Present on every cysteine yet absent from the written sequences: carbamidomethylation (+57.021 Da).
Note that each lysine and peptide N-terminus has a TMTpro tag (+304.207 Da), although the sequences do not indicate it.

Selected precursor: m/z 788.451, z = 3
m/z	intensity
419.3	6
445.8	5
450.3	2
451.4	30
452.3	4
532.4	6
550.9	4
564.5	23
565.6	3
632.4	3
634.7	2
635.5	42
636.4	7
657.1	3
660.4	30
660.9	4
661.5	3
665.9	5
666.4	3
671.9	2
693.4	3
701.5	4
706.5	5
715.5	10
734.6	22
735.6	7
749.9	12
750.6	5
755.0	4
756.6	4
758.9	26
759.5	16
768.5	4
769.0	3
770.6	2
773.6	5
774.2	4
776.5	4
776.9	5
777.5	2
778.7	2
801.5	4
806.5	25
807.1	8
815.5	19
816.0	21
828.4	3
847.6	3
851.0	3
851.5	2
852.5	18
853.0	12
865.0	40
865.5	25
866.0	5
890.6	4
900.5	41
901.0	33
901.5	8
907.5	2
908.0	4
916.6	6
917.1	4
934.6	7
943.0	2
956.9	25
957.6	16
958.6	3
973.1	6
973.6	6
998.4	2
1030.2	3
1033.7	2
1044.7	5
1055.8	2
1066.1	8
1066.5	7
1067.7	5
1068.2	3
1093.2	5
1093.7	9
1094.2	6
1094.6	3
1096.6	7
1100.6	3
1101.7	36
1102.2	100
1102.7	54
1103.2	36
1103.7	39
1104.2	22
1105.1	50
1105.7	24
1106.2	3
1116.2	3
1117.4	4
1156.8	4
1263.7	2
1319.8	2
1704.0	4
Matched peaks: nothing assigned
Possible sequences: none found
Measured neutral mass: 2362.331 Da

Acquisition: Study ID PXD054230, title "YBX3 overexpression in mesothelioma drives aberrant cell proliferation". The sample was prepared from Homo sapiens. The sample: material: cultured cells; extract: OOPS interface (RNA-bound proteins); mixed conditions: mesothelioma patient-derived cell lines 7T, 8T, 13T and healthy primary control cells. Protein cleavage by trypsin. These are CID spectra acquired on Orbitrap Fusion Lumos. Low-resolution MS/MS; allow 0.5 m/z on fragment masses.